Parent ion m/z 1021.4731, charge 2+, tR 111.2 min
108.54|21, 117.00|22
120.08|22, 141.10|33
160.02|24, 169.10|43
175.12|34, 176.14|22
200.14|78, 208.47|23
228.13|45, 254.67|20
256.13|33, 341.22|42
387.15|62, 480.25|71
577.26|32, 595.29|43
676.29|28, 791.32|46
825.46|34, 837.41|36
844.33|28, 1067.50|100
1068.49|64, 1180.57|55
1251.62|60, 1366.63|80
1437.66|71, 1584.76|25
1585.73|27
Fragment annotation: 120.08 is Imm-F | 141.10 is a2 | 169.10 is b2 | 175.12 is y1 | 228.13 is a3 | 256.13 is b3 | 387.15 is int(PSSD) | 480.25 is y4 | 577.26 is y5-H2O | 595.29 is y5 | 676.29 is b7 | 791.32 is b8 | 837.41 is y7 | 1067.50 is y9 | 1180.57 is y10 | 1251.62 is y11 | 1366.63 is y12 | 1437.66 is y13 | 1584.76 is y14
Best hit: APSSDFADAITELEDAFSR - 0.99
Modified residues: none | Calculated monoisotopic mass: 2040.9276 Da | Bond coverage: 12 of 18 | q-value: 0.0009 | Protein match: IQ motif and SEC7 domain-containing protein 1 (IQSEC1, Q6DN90) | Species: Homo sapiens | Termini: one end was not made by the enzyme | Residues the ladder does not order: A1-P2, S4-D5, T11-E12, L13-E14, A16-S18

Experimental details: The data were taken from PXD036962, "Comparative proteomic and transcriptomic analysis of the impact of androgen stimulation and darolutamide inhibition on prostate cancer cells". The sample originates from Homo sapiens. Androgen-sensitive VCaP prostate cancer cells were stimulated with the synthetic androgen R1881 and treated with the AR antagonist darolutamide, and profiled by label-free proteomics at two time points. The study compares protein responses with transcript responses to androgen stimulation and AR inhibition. Conditions of this sample: strain: VCaP; material: prostate cancer cell line. The digestion used trypsin. Spectra were recorded on Q Exactive Plus using HCD fragmentation.